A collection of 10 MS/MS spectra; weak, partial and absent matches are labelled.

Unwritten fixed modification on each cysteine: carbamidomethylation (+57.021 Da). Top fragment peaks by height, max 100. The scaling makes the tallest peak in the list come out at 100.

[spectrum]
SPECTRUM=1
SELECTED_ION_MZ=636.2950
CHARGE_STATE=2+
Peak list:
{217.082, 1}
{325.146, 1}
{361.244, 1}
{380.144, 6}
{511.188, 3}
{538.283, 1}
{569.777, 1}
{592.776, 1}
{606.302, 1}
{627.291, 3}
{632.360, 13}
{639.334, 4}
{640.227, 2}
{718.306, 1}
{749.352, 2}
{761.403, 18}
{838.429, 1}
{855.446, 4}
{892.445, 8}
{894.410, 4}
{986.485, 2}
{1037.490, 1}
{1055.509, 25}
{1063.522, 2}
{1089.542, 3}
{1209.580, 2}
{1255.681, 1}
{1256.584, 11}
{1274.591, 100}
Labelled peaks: 361.244 y(2); 632.360 y(5); 761.403 y(6); 892.445 y(7); 1055.509 y(8); 592.776 y(9)^2; 217.082 b(2); 380.144 b(3); 511.188 b(4); 640.227 b(5); 1037.490 y(8)-H2O; 627.291 prec-H2O^2
Best candidate: SEYMEGDVK[hydroxyisobutyryl]K, 0.85; or something unlisted, 0.15
Elemental formula: C54H86N12O21S
Backbone bonds with an ion: 6 of 9
Residues whose order the peaks leave open: G6-V8, K9-K10

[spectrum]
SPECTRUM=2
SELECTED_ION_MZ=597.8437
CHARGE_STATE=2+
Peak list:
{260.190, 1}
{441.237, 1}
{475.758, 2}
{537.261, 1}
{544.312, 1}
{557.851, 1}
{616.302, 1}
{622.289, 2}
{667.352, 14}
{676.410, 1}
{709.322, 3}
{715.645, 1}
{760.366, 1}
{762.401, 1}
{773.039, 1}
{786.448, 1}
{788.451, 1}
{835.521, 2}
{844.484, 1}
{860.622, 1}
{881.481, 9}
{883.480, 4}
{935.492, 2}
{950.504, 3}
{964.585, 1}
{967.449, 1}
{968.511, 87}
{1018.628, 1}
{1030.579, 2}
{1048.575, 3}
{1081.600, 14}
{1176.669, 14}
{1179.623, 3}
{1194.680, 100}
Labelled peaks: 667.352 y(5); 881.481 y(6); 968.511 y(7); 1081.600 y(8); 935.492 b(7); 1048.575 b(8); 950.504 y(7)-H2O; 475.758 y(7)-H2O^2; 786.448 b(6)-H2O; 1194.680 prec; 622.289 internal K[hydroxyisobutyryl]FEM
Best candidate: LLSK[hydroxyisobutyryl]FEMIK, 0.90
Elemental formula: C56H95N11O15S
Backbone bonds with an ion: 6 of 8
Residues whose order the peaks leave open: F5-M7

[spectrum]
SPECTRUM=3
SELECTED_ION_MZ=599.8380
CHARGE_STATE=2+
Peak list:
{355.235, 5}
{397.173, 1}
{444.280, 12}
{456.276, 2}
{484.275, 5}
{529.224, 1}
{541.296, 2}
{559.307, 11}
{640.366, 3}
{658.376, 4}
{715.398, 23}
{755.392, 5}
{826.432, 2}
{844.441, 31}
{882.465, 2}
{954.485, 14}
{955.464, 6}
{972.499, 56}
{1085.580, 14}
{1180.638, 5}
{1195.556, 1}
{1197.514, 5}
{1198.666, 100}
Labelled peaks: 444.280 y(3); 559.307 y(4); 658.376 y(5); 715.398 y(6); 844.441 y(7); 972.499 y(8); 1085.580 y(9); 355.235 b(3); 484.275 b(4); 541.296 b(5); 640.366 b(6); 755.392 b(7); 826.432 y(7)-H2O; 954.485 y(8)-H2O; 955.464 y(8)-NH3; 1198.666 prec
Best candidate: ILQEGVDPK[Lactyl]K, 0.90
Elemental formula: C53H91N13O18
Backbone bonds with an ion: 7 of 9
Residues whose order the peaks leave open: P8-K10

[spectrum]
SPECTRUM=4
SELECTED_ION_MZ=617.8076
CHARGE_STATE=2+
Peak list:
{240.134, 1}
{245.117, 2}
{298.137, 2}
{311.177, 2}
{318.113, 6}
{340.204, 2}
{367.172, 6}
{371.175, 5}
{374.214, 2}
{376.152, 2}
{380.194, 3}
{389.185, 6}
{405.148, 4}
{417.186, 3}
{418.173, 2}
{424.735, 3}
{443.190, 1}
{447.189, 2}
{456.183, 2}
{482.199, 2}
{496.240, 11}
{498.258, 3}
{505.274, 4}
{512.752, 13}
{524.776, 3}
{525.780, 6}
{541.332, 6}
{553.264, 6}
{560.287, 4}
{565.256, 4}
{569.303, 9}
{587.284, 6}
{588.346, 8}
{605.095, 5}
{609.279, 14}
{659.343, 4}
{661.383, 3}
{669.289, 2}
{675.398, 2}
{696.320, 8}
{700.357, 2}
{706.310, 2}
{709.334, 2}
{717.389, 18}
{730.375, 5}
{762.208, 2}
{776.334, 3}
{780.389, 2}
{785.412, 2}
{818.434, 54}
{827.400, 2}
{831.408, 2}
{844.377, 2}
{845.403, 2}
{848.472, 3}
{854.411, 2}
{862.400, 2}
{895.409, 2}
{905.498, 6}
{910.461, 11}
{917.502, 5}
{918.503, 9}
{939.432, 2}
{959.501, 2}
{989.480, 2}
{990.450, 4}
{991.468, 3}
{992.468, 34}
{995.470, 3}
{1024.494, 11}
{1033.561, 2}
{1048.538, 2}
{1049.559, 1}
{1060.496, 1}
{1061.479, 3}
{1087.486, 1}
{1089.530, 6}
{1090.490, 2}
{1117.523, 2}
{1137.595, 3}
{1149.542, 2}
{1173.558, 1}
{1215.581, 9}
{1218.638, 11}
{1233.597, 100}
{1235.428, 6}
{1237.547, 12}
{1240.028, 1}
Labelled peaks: 374.214 y(3); 588.346 y(4); 717.389 y(5); 818.434 y(6); 917.502 y(7); 1048.538 y(8); 524.776 y(8)^2; 318.113 b(3); 417.186 b(4); 1060.496 b(9); 700.357 y(5)-NH3; 844.377 b(7)-NH3; 389.185 a(4)
Best candidate: ADMVTEK[hydroxyisobutyryl]QAR, 0.90
Elemental formula: C50H87N15O19S
Backbone bonds with an ion: 7 of 9
Residues whose order the peaks leave open: A1-D2, Q8-A9

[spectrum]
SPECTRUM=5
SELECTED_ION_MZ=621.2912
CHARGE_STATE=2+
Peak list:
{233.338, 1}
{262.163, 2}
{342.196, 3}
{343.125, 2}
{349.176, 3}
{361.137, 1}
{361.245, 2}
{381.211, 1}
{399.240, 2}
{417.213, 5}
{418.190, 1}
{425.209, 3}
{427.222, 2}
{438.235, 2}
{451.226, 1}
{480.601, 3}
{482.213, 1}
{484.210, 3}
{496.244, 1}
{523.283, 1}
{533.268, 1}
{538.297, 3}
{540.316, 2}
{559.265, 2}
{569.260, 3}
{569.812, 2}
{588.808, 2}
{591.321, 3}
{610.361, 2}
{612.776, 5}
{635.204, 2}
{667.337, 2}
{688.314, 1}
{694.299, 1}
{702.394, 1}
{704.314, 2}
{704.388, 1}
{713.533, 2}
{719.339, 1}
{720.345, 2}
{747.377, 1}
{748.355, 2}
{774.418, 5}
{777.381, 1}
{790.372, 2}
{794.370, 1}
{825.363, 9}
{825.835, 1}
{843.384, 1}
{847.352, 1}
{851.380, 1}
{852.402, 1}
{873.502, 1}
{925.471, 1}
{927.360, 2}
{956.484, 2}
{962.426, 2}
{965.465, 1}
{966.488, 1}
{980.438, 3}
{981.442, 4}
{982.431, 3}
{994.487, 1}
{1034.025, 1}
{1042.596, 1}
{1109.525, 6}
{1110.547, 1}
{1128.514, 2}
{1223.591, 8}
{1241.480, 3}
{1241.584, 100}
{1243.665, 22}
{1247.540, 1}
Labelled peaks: 381.211 y(3); 496.244 y(4); 825.363 y(7); 1110.547 y(9); 417.213 b(3); 612.776 prec-NH3^2
Best candidate: MAK[hydroxyisobutyryl]AEEDFSK, 0.35; or something unlisted, 0.65

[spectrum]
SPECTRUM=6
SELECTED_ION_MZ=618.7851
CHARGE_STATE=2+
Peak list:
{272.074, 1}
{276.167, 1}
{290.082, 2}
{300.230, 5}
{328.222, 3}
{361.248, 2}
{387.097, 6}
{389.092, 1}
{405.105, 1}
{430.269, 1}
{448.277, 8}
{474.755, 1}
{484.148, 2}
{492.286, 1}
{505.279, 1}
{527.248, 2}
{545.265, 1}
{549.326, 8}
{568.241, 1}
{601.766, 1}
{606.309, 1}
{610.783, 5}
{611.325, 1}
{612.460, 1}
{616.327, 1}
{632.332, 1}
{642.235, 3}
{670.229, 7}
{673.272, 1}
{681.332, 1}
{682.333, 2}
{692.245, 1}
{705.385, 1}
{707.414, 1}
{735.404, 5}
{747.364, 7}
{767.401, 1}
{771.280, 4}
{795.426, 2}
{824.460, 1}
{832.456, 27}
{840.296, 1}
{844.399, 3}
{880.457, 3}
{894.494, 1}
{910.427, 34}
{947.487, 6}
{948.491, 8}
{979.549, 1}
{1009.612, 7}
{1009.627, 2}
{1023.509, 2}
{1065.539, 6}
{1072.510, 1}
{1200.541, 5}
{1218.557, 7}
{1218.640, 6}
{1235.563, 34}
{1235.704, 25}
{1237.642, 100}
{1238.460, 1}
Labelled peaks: 361.248 y(2); 448.277 y(3); 549.326 y(4); 735.404 y(5); 832.456 y(6); 947.487 y(7); 290.082 b(2); 405.105 b(3); 430.269 y(3)-H2O; 272.074 b(2)-H2O; 387.097 b(3)-H2O; 484.148 b(4)-H2O; 670.229 b(5)-H2O; 771.280 b(6)-H2O; 948.491 y(7) isotope
Best candidate: ECDPWTSK[hydroxyisobutyryl]K, 0.90
Elemental formula: C53H81N13O19S
Backbone bonds with an ion: 6 of 8
Residues whose order the peaks leave open: E1-C2, K8-K9

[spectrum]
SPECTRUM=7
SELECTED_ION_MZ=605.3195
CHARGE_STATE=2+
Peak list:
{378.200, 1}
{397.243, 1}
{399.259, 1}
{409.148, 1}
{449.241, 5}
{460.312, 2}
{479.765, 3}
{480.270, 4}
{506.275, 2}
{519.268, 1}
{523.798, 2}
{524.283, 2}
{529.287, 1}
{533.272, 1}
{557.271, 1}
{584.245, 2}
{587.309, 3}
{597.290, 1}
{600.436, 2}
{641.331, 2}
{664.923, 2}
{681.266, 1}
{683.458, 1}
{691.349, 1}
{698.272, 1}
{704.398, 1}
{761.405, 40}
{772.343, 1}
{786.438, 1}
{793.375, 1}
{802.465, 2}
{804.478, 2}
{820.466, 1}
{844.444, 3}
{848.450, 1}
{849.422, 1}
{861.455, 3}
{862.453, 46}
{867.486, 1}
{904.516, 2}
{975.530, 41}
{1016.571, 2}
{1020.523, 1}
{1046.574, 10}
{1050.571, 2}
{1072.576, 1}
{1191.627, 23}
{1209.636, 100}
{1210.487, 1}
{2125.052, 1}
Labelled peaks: 460.312 y(3); 761.405 y(6); 862.453 y(7); 975.530 y(8); 1046.574 y(9); 523.798 y(9)^2; 449.241 b(4); 844.444 y(7)-H2O; 479.765 y(8)-NH3^2; 1209.636 prec; 480.270 y(8)-NH3^2 isotope
Best candidate: YALTGDEVK[hydroxyisobutyryl]K, 0.50; or YALTGDEVKK[hydroxyisobutyryl], 0.35
The peaks do not settle the modification site.

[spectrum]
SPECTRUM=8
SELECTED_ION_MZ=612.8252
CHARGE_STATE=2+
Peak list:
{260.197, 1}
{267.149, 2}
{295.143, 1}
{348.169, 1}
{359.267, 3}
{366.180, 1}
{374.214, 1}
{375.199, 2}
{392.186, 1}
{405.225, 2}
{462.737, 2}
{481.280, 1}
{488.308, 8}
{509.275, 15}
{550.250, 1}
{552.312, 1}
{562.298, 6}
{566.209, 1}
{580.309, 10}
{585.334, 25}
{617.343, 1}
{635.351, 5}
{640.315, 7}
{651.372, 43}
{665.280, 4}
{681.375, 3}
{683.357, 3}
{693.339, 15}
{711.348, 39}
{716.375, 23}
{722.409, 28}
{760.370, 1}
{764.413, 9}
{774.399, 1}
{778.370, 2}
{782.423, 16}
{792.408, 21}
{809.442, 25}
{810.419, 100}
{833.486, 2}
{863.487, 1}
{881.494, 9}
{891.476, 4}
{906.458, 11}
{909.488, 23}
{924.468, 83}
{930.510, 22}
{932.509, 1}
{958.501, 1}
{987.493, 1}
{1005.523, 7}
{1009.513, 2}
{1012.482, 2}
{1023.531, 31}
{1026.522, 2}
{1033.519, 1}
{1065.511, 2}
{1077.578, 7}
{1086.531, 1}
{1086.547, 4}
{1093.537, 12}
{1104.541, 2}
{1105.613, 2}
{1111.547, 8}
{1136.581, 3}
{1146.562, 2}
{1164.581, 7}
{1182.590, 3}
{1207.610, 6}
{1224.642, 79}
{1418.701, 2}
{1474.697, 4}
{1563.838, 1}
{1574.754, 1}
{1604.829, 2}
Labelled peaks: 375.199 y(3); 585.334 y(5); 716.375 y(6); 930.510 y(7); 1077.578 y(8); 295.143 b(2); 509.275 b(3); 640.315 b(4); 267.149 a(2); 481.280 a(3); 1224.642 prec
Best candidate: FFK[hydroxyisobutyryl]MPINNK, 0.40; or something unlisted, 0.60

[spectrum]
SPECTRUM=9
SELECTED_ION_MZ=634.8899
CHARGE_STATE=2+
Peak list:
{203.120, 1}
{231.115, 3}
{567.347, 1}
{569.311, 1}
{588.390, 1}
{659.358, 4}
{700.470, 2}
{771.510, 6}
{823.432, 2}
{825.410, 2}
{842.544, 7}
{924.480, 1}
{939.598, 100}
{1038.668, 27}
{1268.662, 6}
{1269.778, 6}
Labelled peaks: 700.470 y(5); 771.510 y(6); 842.544 y(7); 939.598 y(8); 1038.668 y(9); 231.115 b(2); 569.311 b(6); 203.120 a(2); 567.347 internal PAALK[hydroxyisobutyryl]
Best candidate: MVVPAALK[hydroxyisobutyryl]VVR, 0.85; or something unlisted, 0.15
Elemental formula: C58H105N15O14S
Backbone bonds with an ion: 5 of 10
Residues whose order the peaks leave open: M1-V2, L7-R11

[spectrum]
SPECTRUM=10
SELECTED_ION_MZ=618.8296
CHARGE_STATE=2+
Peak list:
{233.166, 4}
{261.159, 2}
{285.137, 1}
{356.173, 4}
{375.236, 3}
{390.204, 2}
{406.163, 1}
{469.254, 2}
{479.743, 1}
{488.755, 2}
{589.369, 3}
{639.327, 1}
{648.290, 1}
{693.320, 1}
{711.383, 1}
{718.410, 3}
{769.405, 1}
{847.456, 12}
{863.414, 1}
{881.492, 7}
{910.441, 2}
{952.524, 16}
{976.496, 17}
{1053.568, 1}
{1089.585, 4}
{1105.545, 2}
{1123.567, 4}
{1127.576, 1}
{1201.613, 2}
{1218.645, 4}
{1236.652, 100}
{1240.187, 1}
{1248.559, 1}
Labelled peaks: 375.236 y(3); 589.369 y(4); 718.410 y(5); 847.456 y(6); 976.496 y(7); 488.755 y(7)^2; 1123.567 y(8); 261.159 b(2); 390.204 b(3); 648.290 b(5); 479.743 y(7)-H2O^2; 233.166 a(2); 1236.652 prec; 406.163 internal FEE
Best candidate: LFEEEK[hydroxyisobutyryl]SLR, 0.90
Elemental formula: C55H89N13O19
Backbone bonds with an ion: 6 of 8
Residues whose order the peaks leave open: S7-R9

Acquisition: Sampled organism(s): Mus musculus. Proteins were subjected to digestion with trypsin. Acquired on timsTOF Pro. Where isotope peaks gave a fragment's charge, it was converted to its singly charged m/z.